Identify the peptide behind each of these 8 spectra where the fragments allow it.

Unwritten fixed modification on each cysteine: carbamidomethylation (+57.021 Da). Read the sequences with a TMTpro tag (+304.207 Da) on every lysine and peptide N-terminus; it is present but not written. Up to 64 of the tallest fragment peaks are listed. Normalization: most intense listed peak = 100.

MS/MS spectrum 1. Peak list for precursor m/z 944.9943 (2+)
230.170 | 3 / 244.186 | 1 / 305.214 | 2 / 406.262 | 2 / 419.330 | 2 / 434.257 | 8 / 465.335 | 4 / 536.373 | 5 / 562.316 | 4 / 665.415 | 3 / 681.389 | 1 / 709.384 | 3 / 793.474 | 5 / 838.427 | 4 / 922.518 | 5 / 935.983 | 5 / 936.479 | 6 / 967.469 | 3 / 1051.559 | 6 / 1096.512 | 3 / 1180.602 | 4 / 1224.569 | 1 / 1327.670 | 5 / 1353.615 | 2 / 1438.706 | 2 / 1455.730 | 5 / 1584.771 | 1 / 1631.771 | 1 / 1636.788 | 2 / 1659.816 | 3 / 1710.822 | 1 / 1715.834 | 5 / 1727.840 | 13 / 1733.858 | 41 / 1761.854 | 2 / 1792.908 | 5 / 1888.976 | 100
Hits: not identified

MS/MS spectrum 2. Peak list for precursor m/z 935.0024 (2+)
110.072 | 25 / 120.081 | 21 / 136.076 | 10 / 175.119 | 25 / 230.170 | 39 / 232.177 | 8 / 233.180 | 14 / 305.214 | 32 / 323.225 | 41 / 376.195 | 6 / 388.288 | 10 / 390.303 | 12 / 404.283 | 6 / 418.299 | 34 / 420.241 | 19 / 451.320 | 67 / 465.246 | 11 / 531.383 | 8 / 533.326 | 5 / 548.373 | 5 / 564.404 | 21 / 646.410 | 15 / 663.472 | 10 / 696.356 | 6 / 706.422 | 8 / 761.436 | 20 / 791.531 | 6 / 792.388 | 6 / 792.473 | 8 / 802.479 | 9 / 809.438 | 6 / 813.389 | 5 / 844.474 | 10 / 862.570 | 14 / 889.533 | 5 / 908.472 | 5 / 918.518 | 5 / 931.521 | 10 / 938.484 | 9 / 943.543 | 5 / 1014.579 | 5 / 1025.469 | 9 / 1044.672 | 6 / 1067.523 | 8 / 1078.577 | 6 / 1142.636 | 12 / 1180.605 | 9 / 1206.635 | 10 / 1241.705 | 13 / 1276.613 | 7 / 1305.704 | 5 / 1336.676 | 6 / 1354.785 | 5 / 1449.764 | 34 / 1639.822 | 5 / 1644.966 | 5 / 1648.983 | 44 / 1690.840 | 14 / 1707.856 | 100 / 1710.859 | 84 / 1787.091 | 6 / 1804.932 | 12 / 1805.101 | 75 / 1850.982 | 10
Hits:
1) DIM[Dioxidation]LEELSLLSNR [low, 40%]
Matched peaks: 175.119 = y1, 305.214 = whole tag, 376.195 = y3, 420.241 = b1, 533.326 = b2, 696.356 = b3, 802.479 = y7, 809.438 = b4, 931.521 = y8, 938.484 = b5, 1067.523 = b6, 1180.605 = b7, 1336.676 = y11, 1449.764 = y12

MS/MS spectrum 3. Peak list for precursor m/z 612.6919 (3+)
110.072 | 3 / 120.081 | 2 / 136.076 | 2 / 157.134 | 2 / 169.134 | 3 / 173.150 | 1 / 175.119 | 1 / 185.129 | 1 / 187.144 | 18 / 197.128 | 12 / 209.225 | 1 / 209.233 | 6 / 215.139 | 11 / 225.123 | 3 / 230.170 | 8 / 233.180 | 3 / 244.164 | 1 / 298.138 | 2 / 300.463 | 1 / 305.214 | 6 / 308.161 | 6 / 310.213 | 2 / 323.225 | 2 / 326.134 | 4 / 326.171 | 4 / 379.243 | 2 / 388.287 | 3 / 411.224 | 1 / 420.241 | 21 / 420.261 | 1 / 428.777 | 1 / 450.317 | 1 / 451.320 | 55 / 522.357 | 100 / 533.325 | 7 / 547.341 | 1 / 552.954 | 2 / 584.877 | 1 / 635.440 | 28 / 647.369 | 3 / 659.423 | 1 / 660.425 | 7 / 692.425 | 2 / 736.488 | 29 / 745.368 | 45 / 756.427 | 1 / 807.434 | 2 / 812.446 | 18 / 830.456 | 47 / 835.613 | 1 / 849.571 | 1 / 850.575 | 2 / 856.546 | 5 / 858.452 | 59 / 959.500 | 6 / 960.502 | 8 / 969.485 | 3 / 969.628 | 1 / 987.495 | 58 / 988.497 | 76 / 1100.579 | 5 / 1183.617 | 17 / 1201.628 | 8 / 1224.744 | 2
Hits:
1) DID[Dehydrated]DLEITLAK [very low, 30%]
2) DID[Dehydrated]DLELTLAK [very low, 30%]
3) DIDD[Dehydrated]LEITLAK [very low, 30%]
Matched peaks (best match): 157.134 = LA-CO internal, 185.129 = LA internal, 187.144 = IT-CO internal, 197.128 = IT-H2O internal, 215.139 = IT internal, 305.214 = whole tag, 326.134 = ID[Dehydrated]D internal, 420.241 = b1, 451.320 = y1, 522.357 = y2, 533.325 = b2, 635.440 = y3, 736.488 = y4, 745.368 = b4, 830.456 = a5, 849.571 = y5, 858.452 = b5, 959.500 = a6, 960.502 = a6 13C, 969.485 = b6-H2O, 987.495 = b6, 1100.579 = b7, 1183.617 = b8-H2O, 1201.628 = b8

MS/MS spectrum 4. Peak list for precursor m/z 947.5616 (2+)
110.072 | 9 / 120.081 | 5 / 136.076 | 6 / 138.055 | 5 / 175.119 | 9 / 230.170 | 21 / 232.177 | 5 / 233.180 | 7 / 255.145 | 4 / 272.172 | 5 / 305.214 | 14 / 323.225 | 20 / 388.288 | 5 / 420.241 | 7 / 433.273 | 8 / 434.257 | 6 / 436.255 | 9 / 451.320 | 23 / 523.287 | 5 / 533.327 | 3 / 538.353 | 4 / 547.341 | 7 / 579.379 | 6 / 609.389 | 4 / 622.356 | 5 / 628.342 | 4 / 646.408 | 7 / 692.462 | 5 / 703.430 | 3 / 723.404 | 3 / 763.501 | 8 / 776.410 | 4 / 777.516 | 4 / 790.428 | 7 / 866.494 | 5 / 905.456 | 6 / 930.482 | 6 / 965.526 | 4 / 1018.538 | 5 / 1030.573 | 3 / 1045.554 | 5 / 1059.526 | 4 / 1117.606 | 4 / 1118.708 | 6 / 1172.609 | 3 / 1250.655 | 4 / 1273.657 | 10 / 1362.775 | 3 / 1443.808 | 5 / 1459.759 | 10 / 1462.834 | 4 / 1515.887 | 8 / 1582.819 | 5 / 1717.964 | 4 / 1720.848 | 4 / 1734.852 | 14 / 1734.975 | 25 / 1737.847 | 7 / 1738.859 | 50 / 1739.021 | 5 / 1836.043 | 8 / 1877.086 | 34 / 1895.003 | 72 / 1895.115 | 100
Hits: unassigned

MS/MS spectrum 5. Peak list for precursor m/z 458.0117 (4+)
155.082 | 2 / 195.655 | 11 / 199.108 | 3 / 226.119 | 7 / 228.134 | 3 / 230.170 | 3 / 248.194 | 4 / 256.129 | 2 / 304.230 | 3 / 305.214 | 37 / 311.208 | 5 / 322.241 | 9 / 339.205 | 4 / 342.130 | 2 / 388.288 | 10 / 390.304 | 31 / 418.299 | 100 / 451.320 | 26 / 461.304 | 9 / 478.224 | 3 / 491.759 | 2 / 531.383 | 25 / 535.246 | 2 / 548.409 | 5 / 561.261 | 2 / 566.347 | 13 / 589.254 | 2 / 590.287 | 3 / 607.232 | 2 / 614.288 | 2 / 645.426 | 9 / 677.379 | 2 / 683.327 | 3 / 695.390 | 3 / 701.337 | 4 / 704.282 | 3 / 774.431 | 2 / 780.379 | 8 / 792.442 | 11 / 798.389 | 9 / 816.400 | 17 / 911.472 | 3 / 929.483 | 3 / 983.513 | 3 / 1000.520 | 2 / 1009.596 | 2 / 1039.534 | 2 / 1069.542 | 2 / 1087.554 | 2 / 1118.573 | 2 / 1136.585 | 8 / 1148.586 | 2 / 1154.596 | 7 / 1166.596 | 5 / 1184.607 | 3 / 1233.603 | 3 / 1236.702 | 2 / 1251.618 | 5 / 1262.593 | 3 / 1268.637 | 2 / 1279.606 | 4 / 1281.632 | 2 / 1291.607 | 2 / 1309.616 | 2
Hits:
1) ILNPSAIPEDK plus an aluminium ion in place of three protons (+23.958 Da), site not determined [fairly high, 90%]
Protein match: Myosin heavy chain, cardiac muscle isoform isoform X3 (LOC103050634, A0A9F2QWV4)
Matched peaks: 228.134 = LN internal, 256.129 = PSA internal, 305.214 = whole tag, 390.304 = a1, 418.299 = b1, 451.320 = y1, 491.759 = y6-H2O++, 531.383 = b2, 566.347 = y2, 645.426 = b3, 701.337 = y3-H2O, 798.389 = y4-H2O, 816.400 = y4, 911.472 = y5-H2O, 929.483 = y5, 1000.520 = y6, 1069.542 = y7-H2O, 1087.554 = y7, 1166.596 = y8-H2O, 1184.607 = y8, 1281.632 = y9-NH3

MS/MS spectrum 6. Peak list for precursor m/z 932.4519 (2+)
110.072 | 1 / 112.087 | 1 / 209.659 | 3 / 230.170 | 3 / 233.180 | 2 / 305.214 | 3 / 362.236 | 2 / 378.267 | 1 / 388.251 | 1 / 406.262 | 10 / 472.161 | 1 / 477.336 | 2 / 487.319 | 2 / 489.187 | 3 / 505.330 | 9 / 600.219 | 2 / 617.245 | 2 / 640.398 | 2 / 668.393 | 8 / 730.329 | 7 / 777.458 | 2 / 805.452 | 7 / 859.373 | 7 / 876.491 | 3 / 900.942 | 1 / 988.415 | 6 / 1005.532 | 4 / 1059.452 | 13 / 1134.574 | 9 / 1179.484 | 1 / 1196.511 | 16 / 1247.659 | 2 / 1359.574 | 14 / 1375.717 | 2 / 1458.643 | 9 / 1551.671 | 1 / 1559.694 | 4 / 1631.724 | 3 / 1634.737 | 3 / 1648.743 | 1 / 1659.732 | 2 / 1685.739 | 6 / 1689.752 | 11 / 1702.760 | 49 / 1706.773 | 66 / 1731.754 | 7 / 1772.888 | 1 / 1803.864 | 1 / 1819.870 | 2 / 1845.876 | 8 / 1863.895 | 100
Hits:
1) TVYHAEEIQCN[Ammonia-loss]GR [medium, 70%]
Matched peaks: 110.072 = immonium H, 112.087 = immonium R-NH3, 305.214 = whole tag, 378.267 = a1, 406.262 = b1, 472.161 = y4-NH3, 477.336 = a2, 487.319 = b2-H2O, 489.187 = y4, 505.330 = b2, 600.219 = y5-NH3, 617.245 = y5, 640.398 = a3, 668.393 = b3, 730.329 = y6, 777.458 = a4, 805.452 = b4, 859.373 = y7, 876.491 = b5, 988.415 = y8, 1005.532 = b6, 1059.452 = y9, 1134.574 = b7, 1179.484 = y10-NH3, 1196.511 = y10, 1247.659 = b8, 1359.574 = y11, 1375.717 = b9, 1458.643 = y12, 1863.895 = parent

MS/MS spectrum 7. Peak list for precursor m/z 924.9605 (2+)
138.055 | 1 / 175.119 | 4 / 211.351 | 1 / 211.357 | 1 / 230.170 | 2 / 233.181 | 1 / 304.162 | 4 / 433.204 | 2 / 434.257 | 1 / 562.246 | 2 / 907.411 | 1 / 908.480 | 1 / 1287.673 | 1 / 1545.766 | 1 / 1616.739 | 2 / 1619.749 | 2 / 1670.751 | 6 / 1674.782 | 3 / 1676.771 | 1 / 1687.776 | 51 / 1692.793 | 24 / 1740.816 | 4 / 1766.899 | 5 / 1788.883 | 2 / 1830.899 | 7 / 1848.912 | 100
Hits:
1) EM[Dioxidation]EKEEEER [low, 40%]
Matched peaks: 175.119 = y1, 304.162 = y2, 433.204 = y3, 434.257 = b1, 562.246 = y4, 1287.673 = b5, 1545.766 = b7, 1848.912 = parent

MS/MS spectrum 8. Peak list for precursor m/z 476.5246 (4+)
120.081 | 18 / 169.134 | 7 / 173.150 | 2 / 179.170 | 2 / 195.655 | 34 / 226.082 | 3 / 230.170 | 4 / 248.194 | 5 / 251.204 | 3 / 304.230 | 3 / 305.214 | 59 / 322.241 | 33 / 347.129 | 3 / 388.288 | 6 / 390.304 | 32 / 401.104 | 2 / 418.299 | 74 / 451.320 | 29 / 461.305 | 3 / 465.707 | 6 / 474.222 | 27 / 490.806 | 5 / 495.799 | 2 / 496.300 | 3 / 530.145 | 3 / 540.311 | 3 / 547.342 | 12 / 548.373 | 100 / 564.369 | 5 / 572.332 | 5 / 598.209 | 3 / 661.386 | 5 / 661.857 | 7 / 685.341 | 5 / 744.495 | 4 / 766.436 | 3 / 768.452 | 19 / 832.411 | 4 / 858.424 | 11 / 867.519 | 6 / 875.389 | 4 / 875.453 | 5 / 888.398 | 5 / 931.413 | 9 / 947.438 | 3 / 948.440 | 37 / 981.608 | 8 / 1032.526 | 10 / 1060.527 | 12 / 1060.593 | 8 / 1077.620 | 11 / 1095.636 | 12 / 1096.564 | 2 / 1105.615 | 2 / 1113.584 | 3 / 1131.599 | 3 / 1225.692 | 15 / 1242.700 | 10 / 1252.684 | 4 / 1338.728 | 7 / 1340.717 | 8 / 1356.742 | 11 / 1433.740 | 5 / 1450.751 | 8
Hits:
1) IENFDLVPVPK and an aluminium ion in place of three protons (+23.958 Da), position not fixed by the fragments [fairly high, 90%]
Protein match: Gelsolin (GSN, A0A9F2QAA5)
Matched peaks: 120.081 = immonium F, 305.214 = whole tag, 390.304 = a1, 401.104 = NFD[Cation:Al] internal, 418.299 = b1, 451.320 = y1, 530.145 = ENFD[Cation:Al] internal, 547.342 = b2, 548.373 = y2, 661.386 = b3, 744.495 = y4, 947.438 = b5, 1032.526 = a6, 1060.527 = b6, 1077.620 = y7-H2O, 1095.636 = y7, 1242.700 = y8, 1338.728 = y9-H2O, 1356.742 = y9

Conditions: Species: Python bivittatus. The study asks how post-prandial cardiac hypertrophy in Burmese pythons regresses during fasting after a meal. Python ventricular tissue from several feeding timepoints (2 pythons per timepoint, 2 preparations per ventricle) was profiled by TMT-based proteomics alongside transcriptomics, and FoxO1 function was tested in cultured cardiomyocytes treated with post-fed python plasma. Enzymatic digestion was performed using trypsin. Spectra were acquired on Q Exactive HF-X. Note that fragments of known charge are reported as if singly charged.